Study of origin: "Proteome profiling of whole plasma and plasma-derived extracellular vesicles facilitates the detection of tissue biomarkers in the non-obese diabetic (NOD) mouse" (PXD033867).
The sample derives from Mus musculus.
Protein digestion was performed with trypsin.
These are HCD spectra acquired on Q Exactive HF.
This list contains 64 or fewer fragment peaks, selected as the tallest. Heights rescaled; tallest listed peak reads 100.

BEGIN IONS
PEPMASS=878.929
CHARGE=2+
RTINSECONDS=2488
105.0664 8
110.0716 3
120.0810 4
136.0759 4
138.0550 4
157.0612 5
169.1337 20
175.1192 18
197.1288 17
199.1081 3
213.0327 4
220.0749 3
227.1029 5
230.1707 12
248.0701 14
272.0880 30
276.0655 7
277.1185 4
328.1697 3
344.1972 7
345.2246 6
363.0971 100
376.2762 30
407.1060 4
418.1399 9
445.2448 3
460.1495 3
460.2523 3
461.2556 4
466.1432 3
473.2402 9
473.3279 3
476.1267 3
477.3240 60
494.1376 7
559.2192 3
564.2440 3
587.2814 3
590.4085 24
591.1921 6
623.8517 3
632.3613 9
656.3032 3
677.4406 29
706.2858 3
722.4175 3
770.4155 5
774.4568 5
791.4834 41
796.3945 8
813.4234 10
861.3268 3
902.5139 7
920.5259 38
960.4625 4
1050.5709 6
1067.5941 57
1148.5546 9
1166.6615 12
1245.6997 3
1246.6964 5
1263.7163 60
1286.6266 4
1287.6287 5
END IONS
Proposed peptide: SC[Carbamidomethyl]DMPVFENSITK[TMT6plex]
Assignment confidence: secure, 99%
Competing matches: none in contention
Modifications: carbamidomethylation on C2 and a TMT 6/10/11-plex tag on K13 | Molecular formula: C72[13C]4H122N17[15N]O25S2 | Theoretical neutral mass: 1755.8374 Da | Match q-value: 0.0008 | Stretches of unproven order: S1-C2
Fragment matches:
376.2762 y1 +K[TMT6plex]
477.3240 y2 +T
590.4085 y3 +I
677.4406 y4 +S
791.4834 y5 +N
920.5259 y6 +E
1067.5941 y7 +F
1166.6615 y8 +V
1263.7163 y9 +P
632.3613 y9++
248.0701 b2 +SC[Carbamidomethyl]
363.0971 b3 +D
494.1376 b4 +M
591.1921 b5 +P
774.4568 y5-NH3
902.5139 y6-H2O
1050.5709 y7-NH3
1245.6997 y9-H2O
1246.6964 y9-NH3
623.8517 y9-NH3++
476.1267 b4-H2O
220.0749 a2
466.1432 a4
169.1337 internal-PV-CO
197.1288 internal-PV
276.0655 internal-C[Carbamidomethyl]D
277.1185 internal-FE
328.1697 internal-MPV
344.1972 internal-PVF
407.1060 internal-C[Carbamidomethyl]DM
473.2402 internal-PVFE
587.2814 internal-PVFEN
120.0810 immonium F
230.1707 cleaved tag